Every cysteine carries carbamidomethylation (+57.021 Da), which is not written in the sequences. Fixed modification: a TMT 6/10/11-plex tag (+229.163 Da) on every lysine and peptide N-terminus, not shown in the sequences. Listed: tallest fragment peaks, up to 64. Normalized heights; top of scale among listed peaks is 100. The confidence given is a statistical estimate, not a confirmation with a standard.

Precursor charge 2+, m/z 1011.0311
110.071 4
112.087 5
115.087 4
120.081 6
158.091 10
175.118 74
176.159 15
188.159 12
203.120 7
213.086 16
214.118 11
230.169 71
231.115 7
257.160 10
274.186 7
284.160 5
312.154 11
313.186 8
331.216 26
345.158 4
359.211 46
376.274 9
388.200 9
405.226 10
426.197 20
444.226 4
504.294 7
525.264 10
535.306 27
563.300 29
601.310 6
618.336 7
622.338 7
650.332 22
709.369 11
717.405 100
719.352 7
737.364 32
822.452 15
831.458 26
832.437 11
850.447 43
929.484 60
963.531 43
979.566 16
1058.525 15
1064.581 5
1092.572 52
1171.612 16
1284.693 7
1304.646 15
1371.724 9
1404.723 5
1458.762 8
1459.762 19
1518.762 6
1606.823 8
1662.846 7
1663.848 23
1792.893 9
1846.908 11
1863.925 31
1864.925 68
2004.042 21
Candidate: EGFSSLIEPDVNVMVR [secure]
Modifications: only the fixed ones
Precursor mass error: -1.3 ppm
Bond coverage: 14 of 15
Source protein: Amidase domain-containing protein (NEMVEDRAFT_v1g188563, A7SDJ7)
Species: Nematostella vectensis
Observed mass: 2020.048 Da
Residues whose order the peaks leave open: G2-F3
Assigned peaks: y6 at 717.405, y1 at 175.118, cleaved tag at 230.169, y8 at 929.484, b8 at 1092.572, b1 at 359.211, b6 at 850.447, b7 at 963.531, b5 at 737.364, b3 at 563.300, a3 at 535.306, a1 at 331.216, b4 at 650.332, internal-PDVN at 426.197, y10 at 1171.612, internal-PD at 213.086, b10 at 1304.646, y9 at 1058.525, a6 at 822.452, y7 at 832.437, internal-PDV at 312.154, internal-VN at 214.118, a5 at 709.369, y2-NH3 at 257.160, y1-NH3 at 158.091, y3 at 405.226, internal-PDVNV at 525.264, y3-NH3 at 388.200, y12 at 1371.724, y13 at 1458.762, internal-VNV at 313.186, y15 at 1662.846, y4 at 504.294, internal-VM at 231.115, y11 at 1284.693, y2 at 274.186, b5-H2O at 719.352, y5 at 618.336, a4 at 622.338, internal-VM-CO at 203.120, imm. F at 120.081, y5-NH3 at 601.310, a8 at 1064.581, imm. R-NH3 at 112.087, internal-VNVM at 444.226, internal-NVM at 345.158

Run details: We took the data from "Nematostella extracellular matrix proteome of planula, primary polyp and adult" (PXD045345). The biological material was derived from Nematostella vectensis. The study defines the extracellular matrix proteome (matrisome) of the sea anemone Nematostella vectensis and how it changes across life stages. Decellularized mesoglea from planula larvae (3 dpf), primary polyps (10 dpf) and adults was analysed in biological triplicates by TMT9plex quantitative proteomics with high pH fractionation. The sample: material: decellularized mesoglea (extracellular matrix). The peptides come from proteins digested with trypsin. The spectra were recorded on Q Exactive.